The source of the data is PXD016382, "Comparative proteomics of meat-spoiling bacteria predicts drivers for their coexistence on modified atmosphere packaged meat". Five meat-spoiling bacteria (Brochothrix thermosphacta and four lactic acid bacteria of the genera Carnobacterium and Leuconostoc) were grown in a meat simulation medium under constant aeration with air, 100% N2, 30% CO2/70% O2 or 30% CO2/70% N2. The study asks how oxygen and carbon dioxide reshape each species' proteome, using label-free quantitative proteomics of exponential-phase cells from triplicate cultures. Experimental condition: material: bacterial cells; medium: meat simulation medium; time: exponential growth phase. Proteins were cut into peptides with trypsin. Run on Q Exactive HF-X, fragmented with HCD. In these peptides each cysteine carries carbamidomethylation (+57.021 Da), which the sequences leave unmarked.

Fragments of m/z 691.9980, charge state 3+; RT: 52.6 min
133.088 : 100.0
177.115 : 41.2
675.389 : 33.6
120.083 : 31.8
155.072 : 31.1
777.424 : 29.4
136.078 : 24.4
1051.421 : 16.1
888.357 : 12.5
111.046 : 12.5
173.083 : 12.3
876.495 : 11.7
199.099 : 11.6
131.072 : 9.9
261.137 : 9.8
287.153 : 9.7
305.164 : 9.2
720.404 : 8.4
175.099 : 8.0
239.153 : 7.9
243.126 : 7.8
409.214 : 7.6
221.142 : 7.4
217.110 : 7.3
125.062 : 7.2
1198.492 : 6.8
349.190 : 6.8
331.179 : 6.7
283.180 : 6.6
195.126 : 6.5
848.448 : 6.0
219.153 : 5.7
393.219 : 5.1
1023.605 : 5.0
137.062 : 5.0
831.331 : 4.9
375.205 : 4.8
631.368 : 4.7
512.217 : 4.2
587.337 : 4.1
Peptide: DGRGEGSGDGYFVGPTIFDK, 90%
Molecular formula: C91H132N24O32 | Calculated mass: 2072.9439 Da | Precursor error: +13.6 ppm | Backbone bonds with an ion: 7 of 19 | Measured neutral mass: 2072.972 Da | Residues whose order the peaks leave open: D1-D9, P15-I17, F18-K20
What each peak is: 120.083 (imm F), 136.078 (imm Y), 409.214 (y3+), 720.404 (y6+), 777.424 (y7+), 831.331 (b9+), 876.495 (y8+), 888.357 (b10+), 1051.421 (b11+), 1198.492 (b12+)